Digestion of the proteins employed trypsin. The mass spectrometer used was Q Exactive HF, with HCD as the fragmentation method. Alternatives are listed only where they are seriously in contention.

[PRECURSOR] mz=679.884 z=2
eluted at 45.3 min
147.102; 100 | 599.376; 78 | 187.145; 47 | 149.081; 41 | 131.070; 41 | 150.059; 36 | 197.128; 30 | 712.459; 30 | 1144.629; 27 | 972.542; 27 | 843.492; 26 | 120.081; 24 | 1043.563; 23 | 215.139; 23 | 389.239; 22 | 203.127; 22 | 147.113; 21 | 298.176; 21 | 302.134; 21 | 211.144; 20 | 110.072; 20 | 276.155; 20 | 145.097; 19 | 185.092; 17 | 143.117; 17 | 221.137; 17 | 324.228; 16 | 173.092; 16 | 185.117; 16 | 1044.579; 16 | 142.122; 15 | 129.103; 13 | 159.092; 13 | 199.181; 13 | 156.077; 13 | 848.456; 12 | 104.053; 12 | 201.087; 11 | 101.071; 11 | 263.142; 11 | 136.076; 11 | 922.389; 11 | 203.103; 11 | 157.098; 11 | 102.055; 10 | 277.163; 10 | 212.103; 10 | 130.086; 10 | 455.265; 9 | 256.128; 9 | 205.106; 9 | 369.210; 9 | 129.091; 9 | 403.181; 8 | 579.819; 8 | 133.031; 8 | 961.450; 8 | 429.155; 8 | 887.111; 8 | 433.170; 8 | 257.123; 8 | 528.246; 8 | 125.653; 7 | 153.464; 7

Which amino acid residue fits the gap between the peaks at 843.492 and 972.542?
Delta = 129.050; match: glutamate (E) (residue mass 129.043).

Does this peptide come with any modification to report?
No, none to report.

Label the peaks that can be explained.
  147.113 y1
  276.155 y2
  389.239 y3
  599.376 y5
  712.459 y6
  843.492 y7
  972.542 y8
  1144.629 y10
  215.139 b2
  129.103 y1-H2O
  130.086 y1-NH3
  197.128 b2-H2O
  298.176 b3-H2O
  369.210 b4-H2O
  187.145 a2
  302.134 TAE internal
  324.228 LPI internal
  403.181 TTAE internal
  455.265 MLPI internal
  102.055 imm(E)
  104.053 imm(M)

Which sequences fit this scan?
1. LTTAEMLPIIEK [99%]

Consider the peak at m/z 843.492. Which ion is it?
Ion y7 is the peak at m/z 843.492: the last 7 residues (MLPIIEK), charge 1+.